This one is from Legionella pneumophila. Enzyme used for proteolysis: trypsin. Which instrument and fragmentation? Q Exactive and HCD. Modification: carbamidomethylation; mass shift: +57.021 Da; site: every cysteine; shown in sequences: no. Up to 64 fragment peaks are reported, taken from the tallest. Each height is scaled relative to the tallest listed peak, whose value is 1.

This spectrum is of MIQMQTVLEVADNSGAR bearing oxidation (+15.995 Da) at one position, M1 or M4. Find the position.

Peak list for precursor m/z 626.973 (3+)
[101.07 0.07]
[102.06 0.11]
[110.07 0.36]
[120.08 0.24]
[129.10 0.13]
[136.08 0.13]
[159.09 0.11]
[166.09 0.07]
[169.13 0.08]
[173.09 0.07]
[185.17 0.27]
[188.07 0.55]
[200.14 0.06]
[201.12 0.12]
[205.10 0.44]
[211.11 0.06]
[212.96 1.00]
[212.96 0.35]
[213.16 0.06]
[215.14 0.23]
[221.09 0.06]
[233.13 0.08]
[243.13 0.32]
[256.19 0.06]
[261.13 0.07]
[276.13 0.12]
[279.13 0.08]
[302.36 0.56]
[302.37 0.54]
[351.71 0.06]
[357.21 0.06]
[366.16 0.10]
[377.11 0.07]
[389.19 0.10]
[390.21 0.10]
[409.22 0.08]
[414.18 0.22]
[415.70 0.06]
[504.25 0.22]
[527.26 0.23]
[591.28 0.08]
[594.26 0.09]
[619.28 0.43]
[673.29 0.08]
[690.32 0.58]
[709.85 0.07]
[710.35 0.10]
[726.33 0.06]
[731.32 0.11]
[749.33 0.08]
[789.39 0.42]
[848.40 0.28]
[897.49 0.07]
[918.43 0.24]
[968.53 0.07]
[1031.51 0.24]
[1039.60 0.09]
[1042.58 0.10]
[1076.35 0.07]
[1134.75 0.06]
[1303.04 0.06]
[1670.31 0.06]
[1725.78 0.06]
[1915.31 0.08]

M1 accounts for b2 at 261.13 and b3 at 389.19, which M4 cannot do. The site is M1, and the peptide is written M(ox)IQMQTVLEVADNSGAR.

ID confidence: confident
Ions assigned:
mz,ion
690.32,y7
619.28,y6
789.39,y8
848.40,b7
1031.51,y10
918.43,y9
504.25,y5
102.06,immonium E
731.32,b6-18
389.19,b3
390.21,y4
749.33,b6
673.29,y7-17
233.13,a2
897.49,b8-64
101.07,immonium Q
261.13,b2